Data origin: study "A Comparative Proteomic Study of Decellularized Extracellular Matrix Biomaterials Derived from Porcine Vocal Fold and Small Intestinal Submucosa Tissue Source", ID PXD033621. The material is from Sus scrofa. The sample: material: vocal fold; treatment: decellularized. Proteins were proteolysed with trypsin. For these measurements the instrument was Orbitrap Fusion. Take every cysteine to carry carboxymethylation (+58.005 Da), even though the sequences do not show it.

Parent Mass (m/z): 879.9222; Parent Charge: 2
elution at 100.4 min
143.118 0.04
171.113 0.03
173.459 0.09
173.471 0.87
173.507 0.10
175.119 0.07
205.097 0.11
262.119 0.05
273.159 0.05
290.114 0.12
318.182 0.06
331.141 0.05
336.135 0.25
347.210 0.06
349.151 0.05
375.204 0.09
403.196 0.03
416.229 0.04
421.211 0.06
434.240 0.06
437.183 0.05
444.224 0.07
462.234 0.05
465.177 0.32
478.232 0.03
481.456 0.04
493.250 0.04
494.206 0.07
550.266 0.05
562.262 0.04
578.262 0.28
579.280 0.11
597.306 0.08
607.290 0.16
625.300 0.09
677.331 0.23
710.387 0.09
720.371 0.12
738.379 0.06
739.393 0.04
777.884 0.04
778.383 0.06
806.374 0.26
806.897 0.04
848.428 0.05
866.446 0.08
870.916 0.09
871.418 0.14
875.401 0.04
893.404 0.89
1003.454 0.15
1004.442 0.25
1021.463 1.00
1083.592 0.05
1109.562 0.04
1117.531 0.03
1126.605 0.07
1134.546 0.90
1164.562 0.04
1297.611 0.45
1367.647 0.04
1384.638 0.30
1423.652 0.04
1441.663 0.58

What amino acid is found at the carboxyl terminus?
Arginine, i.e. R.

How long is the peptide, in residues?
A total of 15 residues.

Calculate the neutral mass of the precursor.
1757.830 Da, the result of (m/z minus 1.00728) times 2.

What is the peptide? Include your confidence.
FGIGSYLQSEVIECR - 99%

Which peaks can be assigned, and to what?
143.12 internal GI-CO
171.11 internal GI
175.12 y1
205.10 b2
318.18 b3
336.14 y2
347.21 a4
375.20 b4
421.21 internal IGSY
434.24 a5
444.22 b5-H2O
462.23 b5
465.18 y3
578.26 y4
597.31 a6
607.29 b6-H2O
625.30 b6
677.33 y5
710.39 a7
720.37 b7-H2O
738.38 b7
777.88 y13²⁺
778.38 y13²⁺ 13C
806.37 y6
848.43 b8-H2O
866.45 b8
870.92 prec-H2O²⁺
871.42 prec-NH3²⁺
875.40 y7-H2O
893.40 y7
1003.45 y8-H2O
1004.44 y8-NH3
1021.46 y8
1117.53 y9-NH3
1134.55 y9
1164.56 b11-NH3
1297.61 y10
1384.64 y11
1423.65 y12-H2O
1441.66 y12

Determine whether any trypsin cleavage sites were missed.
None were missed.

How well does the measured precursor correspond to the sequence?
Theoretical m/z = 879.9220, thus error = +0.2 ppm.